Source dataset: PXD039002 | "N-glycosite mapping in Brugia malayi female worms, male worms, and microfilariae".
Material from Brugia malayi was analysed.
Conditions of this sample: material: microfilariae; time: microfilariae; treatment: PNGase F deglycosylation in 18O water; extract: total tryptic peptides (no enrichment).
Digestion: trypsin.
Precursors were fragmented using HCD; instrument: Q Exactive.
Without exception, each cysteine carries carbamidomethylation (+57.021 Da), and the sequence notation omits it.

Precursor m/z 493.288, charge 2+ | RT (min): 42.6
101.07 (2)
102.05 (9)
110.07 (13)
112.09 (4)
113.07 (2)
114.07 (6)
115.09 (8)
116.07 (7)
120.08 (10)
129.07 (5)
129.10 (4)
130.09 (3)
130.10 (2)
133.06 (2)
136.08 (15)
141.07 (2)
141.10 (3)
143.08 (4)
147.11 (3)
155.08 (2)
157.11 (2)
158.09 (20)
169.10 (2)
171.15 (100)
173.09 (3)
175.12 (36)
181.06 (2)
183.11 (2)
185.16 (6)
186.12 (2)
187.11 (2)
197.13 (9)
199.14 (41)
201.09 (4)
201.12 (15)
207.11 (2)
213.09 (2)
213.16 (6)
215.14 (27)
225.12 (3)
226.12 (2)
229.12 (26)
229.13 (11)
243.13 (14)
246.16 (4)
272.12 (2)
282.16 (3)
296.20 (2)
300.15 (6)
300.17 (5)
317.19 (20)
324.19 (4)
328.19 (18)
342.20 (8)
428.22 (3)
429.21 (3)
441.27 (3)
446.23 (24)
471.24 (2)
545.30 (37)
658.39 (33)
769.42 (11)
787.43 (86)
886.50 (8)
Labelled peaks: 175.12 y1 +R | 246.16 y2 +A | 317.19 y3 +A | 446.23 y4 +E | 545.30 y5 +V | 658.39 y6 +I | 787.43 y7 +E | 886.50 y8 +V | 199.14 b2 +VV | 328.19 b3 +E | 441.27 b4 +I | 157.11 y1-H2O | 158.09 y1-NH3 | 229.13 y2-NH3 | 300.17 y3-NH3 | 428.22 y4-H2O | 429.21 y4-NH3 | 769.42 y7-H2O | 171.15 a2 | 115.09 internal AA-CO | 143.08 internal AA | 173.09 internal EA-CO | 185.16 internal IV-CO | 201.09 internal EA | 201.12 internal VE-CO | 213.16 internal IV | 215.14 internal EI-CO | 225.12 internal EI-H2O | 229.12 internal VE | 243.13 internal EI | 272.12 internal EAA | 300.15 internal VEA | 324.19 internal VEI-H2O | 342.20 internal VEI | 471.24 internal EIVE | 102.05 imm(E) | 112.09 imm(R-NH3)
Plausible peptides:
1. VVEIVEAAR: confident
Modified residues: none | Bond coverage: 8 of 8